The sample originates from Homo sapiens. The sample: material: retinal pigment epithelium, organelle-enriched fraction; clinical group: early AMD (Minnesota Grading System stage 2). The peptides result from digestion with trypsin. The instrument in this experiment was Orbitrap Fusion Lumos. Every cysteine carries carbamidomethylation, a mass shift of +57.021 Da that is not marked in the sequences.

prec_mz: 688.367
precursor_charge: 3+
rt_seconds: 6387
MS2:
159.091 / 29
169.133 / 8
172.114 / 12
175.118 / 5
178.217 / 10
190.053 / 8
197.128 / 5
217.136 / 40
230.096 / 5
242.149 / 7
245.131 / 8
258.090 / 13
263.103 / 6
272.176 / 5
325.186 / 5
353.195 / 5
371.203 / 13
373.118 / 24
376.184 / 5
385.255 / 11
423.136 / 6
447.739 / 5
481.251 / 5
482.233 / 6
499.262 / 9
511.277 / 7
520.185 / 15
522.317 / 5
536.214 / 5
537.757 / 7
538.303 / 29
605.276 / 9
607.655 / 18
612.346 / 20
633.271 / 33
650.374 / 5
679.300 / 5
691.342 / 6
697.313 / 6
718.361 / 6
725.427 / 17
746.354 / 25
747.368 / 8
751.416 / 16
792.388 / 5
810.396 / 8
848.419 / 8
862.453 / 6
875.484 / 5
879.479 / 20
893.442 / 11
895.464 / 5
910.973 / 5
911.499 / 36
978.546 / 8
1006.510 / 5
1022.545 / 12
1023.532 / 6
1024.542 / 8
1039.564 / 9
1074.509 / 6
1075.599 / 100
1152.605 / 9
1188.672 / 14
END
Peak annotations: y3 +HSK = 371.203, y4 +Q = 499.262, y5 +I = 612.346, y6 +L = 725.427, y7 +W = 911.499, y8 +Q = 1039.564, b6 = 697.313, b7 +I = 810.396, y3-H2O = 353.195, y4-H2O = 481.251, y4-NH3 = 482.233, y7-NH3++ = 447.739, y8-NH3 = 1022.545, y8-H2O++ = 511.277, b6-H2O = 679.300, b7-H2O = 792.388, b8-H2O = 893.442, b9-H2O = 1006.510, Imm-W = 159.091
ID: (-18.01)-EKDNIDITLQWLIQHSK
P(correct): 40%
Runners-up: none